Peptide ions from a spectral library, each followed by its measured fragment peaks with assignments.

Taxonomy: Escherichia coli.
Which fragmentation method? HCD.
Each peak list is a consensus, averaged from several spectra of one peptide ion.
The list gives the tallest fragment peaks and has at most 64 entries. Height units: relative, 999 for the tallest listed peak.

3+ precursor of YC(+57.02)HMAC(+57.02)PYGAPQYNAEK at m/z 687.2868
(147.113,166) y(1)|(175.119,90)|(186.087,58) internal NA|(198.124,77)|(201.087,66) internal AE|
(233.128,518) internal PY-28|(244.093,36)|(258.145,76) y(2)-18|(261.123,110) internal PY|(269.106,84) internal HM|
(276.156,55) y(2)|(278.113,74) internal YN|(298.098,72) internal C(+57.02)H|(315.130,38) internal NAE|(318.145,141) internal PYG|
(340.144,43) internal HMA|(340.636,58)|(347.193,85) y(3)|(349.151,60) internal YNA|(361.187,55)|
(370.151,58)|(398.140,55)|(409.164,54)|(412.137,68) b(6)^2+|(415.159,121)|
(416.695,66) y(7)-17^2+|(421.154,35) internal C(+57.02)PY|(425.209,531) y(7)^2+|(446.666,80)|(460.664,92) b(7)^2+|
(461.161,266) b(3)|(461.235,185) y(4)|(486.198,42)|(490.692,48)|(503.225,105) internal PQYN|
(516.203,34)|(528.198,68)|(546.267,44)|(556.709,55)|(564.206,33) a(4)|
(570.706,56) b(9)^2+|(592.200,118) b(4)|(624.299,337) y(5)|(635.243,40) a(5)|(660.205,57)|
(663.237,199) b(5)|(680.264,54)|(703.305,83) internal PQYNAE|(732.258,159)|(735.332,98) y(6)-17|
(752.357,139) y(6)|(760.290,34)|(795.273,82) a(6)|(814.372,47)|(823.268,408) b(6)|
(831.397,34) y(7)-18|(832.385,73) y(7)-17|(849.411,999) y(7)|(880.289,34)|(920.452,73) y(8)|
(977.470,344) y(9)|(1140.530,43) y(10)|(1211.443,58) b(10)|(1237.585,38) y(11)
Match confidence: 99%

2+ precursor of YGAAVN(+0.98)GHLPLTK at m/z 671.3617
(120.081,335)|(129.103,517) y(1)-18|(130.087,209) y(1)-17|(136.076,881) imm Y|(143.118,184)|
(147.113,389) y(1)|(155.081,133)|(157.097,148)|(158.093,103)|(159.077,104)|
(159.092,161)|(159.113,113)|(171.113,142)|(173.129,290)|(175.119,800)|
(183.113,137)|(185.092,160)|(185.165,738)|(187.108,138)|(193.098,119) a(2)|
(199.180,142)|(200.103,300) internal GAA|(201.124,268)|(213.160,282)|(221.092,682) b(2)|
(226.082,102)|(227.176,109)|(228.134,102)|(229.117,131)|(230.150,117) y(2)-18|
(244.092,238)|(247.109,125)|(248.070,181)|(248.161,289) y(2)|(258.145,130)|
(271.177,127)|(292.129,911) b(3)|(299.172,133) internal GAAV|(317.092,120)|(322.188,374)|
(335.103,126)|(335.175,204) a(4)|(358.142,280)|(363.166,329) b(4)|(409.192,159)|
(417.213,106)|(423.199,214) internal N(+0.98)GHL|(434.242,120)|(440.748,123) y(8)^2+|(458.298,999) y(4)|
(637.328,150)|(655.333,332)|(666.325,137)|(699.270,285)|(715.397,132)|
(880.491,583) y(8)|(885.347,195)|(894.432,191)|(979.560,186) y(9)|(1043.406,104)|
(1094.552,218)|(1130.453,657)|(1157.630,140)|(1244.655,179)
Match confidence: 99%

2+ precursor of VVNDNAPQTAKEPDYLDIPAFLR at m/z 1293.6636
(199.144,110) b(2)|(226.119,223) internal PQ|(288.203,62) y(2)|(327.167,160) internal PQT|(344.120,139) internal NDN|
(415.158,164) internal NDNA|(428.214,68) b(4)|(497.198,94)|(514.225,121)|(526.301,133) internal PQTAK|
(542.260,55) b(5)|(568.273,82)|(586.334,105) y(5)-17|(596.268,94) b(6)-17|(603.363,615) y(5)|
(613.295,205) b(6)|(637.332,121)|(716.447,999) y(6)|(831.475,102) y(7)|(944.557,70) y(8)|
(987.524,271) y(17)^2+|(1023.543,82)|(1080.062,113) y(19)^2+|(1107.622,286) y(9)|(1138.580,39) b(11)|
(1195.101,88)|(1249.621,58) b(12)-18|(1250.616,60) b(12)-18 iso1|(1258.611,53)|(1267.633,193) b(12)|
(1276.646,87)|(1285.159,189) p-17^2+|(1319.703,654) y(11)|(1430.729,61) y(12)-18|(1448.747,226) y(12)|
(1479.714,81) b(14)|(1576.839,180) y(13)|(1647.876,108) y(14)|(1748.919,81) y(15)|(1870.906,129)|
(1871.886,134)|(1974.049,239) y(17)|(1984.971,54)
Match confidence: 99%

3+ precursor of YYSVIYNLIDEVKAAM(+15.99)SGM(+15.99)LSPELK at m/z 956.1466
(129.102,226) y(1)-18|(134.993,114)|(136.076,869) imm Y|(147.113,93) y(1)|(159.112,84) internal SV-28|
(187.107,90) internal SV|(249.161,104) internal IY-28|(260.197,130) y(2)|(277.153,87) internal IY|(299.139,999) a(2)|
(303.433,369)|(327.134,416) b(2)|(396.156,417) b(3)-18|(414.164,310) b(3)|(467.229,114)|
(486.295,355) y(4)|(495.224,210) b(4)-18|(513.234,81) b(4)|(573.323,135) y(5)|(626.320,86) b(5)|
(697.859,93) y(13)^2+|(869.420,126) y(16)^2+|(890.456,81) y(8)|(925.965,139) y(17)^2+|(948.453,82)|
(950.143,135) p-18^3+|(950.808,131)|(972.530,91)|(977.496,93) y(9)|(982.497,126) y(18)^2+|
(1008.023,117)|(1016.532,166)|(1039.528,230) y(19)^2+|(1040.017,193) y(19)^2+ iso1|(1061.518,81)|
(1072.548,98)|(1073.063,170)|(1089.064,233) y(20)-64^2+|(1104.029,93)|(1104.535,153)|
(1112.560,84) b(9)-17|(1113.593,77)|(1114.063,91)|(1121.053,333) y(20)^2+|(1121.560,573) y(20)^2+ iso1|
(1129.584,90) b(9)|(1131.557,150) y(11)-64|(1132.586,97)|(1137.095,123)|(1145.589,161) y(21)-64^2+|
(1160.583,115)|(1172.606,112)|(1173.647,80)|(1177.627,309) y(21)^2+|(1178.111,377) y(21)^2+ iso1|
(1179.074,85)|(1195.588,79) y(11)|(1238.646,85) y(23)-64^2+|(1239.148,277)|(1266.598,168) y(12)|
(1270.647,192) y(23)^2+|(1330.708,78) y(13)-64|(1367.665,85)|(1394.697,83) y(13)
Match confidence: 99%

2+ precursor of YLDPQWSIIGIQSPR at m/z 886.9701
(124.550,139)|(129.102,52)|(136.076,618) imm Y|(147.113,44)|(159.092,59) imm W|
(175.119,88) y(1)|(185.092,64) internal SP|(198.124,141) internal PQ-28|(201.123,27) internal SI|(213.087,52) internal DP|
(226.118,923) internal PQ|(230.113,61)|(243.145,53)|(249.160,424) a(2)|(255.145,63) y(2)-17|
(272.172,152) y(2)|(277.154,165) b(2)|(301.782,255)|(323.135,25)|(341.145,171) internal DPQ|
(359.203,210) y(3)|(384.203,54)|(392.181,228) b(3)|(408.224,33)|(412.198,241) internal PQW|
(481.219,80)|(487.262,262) y(4)|(499.230,157) internal PQWS|(527.225,65) internal DPQW|(539.318,94)|
(594.303,99)|(600.346,127) y(5)|(612.314,68) internal PQWSI|(614.257,31)|(617.292,88) b(5)|
(657.367,865) y(6)|(682.872,46) y(12)-17^2+|(691.383,120) y(12)^2+|(709.330,41)|(725.397,48) internal PQWSII|
(770.451,702) y(7)|(803.371,93) b(6)|(883.535,320) y(8)|(890.403,41) b(7)|(970.567,999) y(9)|
(1003.488,29) b(8)|(1156.647,759) y(10)|(1267.679,54) y(11)-17|(1284.705,105) y(11)|(1381.757,353) y(12)|
(1496.784,118) y(13)
Match confidence: 99%

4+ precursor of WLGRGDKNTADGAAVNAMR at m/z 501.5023
(143.119,83)|(147.114,73)|(157.135,118)|(158.094,75) y(1)-17|(159.093,195) imm W|
(170.061,109)|(175.120,234) y(1)|(185.130,68)|(186.089,46) internal NA|(199.182,38)|
(200.105,38) internal GAA|(200.144,44)|(208.093,37)|(216.100,37) internal NT|(229.099,57)|
(244.167,37)|(255.150,92)|(272.178,209) a(2)|(289.135,71) y(2)-17|(300.173,58) b(2)|
(306.161,123) y(2)|(350.697,41)|(371.116,55)|(377.199,261) y(3)|(399.657,42)|
(415.220,47)|(429.216,109)|(438.222,250)|(464.257,44)|(474.216,178) y(4)-17|
(491.243,999) y(4)|(493.758,80)|(524.268,39)|(541.284,39) b(10)-18^2+|(541.781,39) b(10)-17^2+|
(550.290,49) b(10)^2+|(563.304,47)|(573.285,68) y(5)-17|(590.312,269) y(5)|(607.805,42) b(11)^2+|
(620.815,41)|(627.346,47)|(636.315,44) b(12)^2+|(644.321,42) y(6)-17|(649.325,50)|
(654.319,42)|(657.836,56)|(659.858,168)|(661.349,139) y(6)|(662.828,52) b(13)-18^2+|
(663.323,87) b(13)-17^2+|(671.833,103) b(13)^2+|(684.846,40)|(685.346,100) b(6)|(693.354,62)|
(695.377,180)|(698.348,57) b(14)-18^2+|(698.845,73) b(14)-17^2+|(707.352,94) b(14)^2+|(875.436,91)|
(927.487,35) b(8)|(1004.585,77)|(1043.497,62)|(1115.541,36)
Match confidence: 99%